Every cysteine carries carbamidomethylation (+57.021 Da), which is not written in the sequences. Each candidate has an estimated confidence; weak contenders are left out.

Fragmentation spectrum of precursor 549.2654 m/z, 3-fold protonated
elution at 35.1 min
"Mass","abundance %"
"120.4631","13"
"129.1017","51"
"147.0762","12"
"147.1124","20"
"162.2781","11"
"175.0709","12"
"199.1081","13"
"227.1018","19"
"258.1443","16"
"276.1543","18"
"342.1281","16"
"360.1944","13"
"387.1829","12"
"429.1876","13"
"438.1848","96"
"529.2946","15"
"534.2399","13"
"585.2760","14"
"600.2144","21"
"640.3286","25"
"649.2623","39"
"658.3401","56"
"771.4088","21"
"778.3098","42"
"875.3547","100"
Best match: TKEGLELPEDEEEK [almost certain]
Calculated monoisotopic mass: 1644.7730 Da; Explained intensity: 84%; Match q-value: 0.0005; Termini: one end was not made by the enzyme
Identified fragments: y1-H2O (129.1017), y1 (147.1124), internal PE-CO (199.1081), internal PE (227.1018), y2-H2O (258.1443), y2 (276.1543), internal PED (342.1281), y3-H2O (387.1829), y7++ (438.1848), b5 (529.2946), y4 (534.2399), internal PEDEE (600.2144), b6-H2O (640.3286), y5 (649.2623), b6 (658.3401), y6 (778.3098), y7 (875.3547)

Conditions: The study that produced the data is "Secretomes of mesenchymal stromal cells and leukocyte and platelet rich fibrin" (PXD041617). This sample is of Homo sapiens origin. The sample: material: L-PRF conditioned medium; extract: conditioned medium, 3 kDa ultrafiltration. Proteins were cut into peptides with trypsin. The peptide ions were fragmented by HCD; the mass spectrometer was LTQ Orbitrap Elite.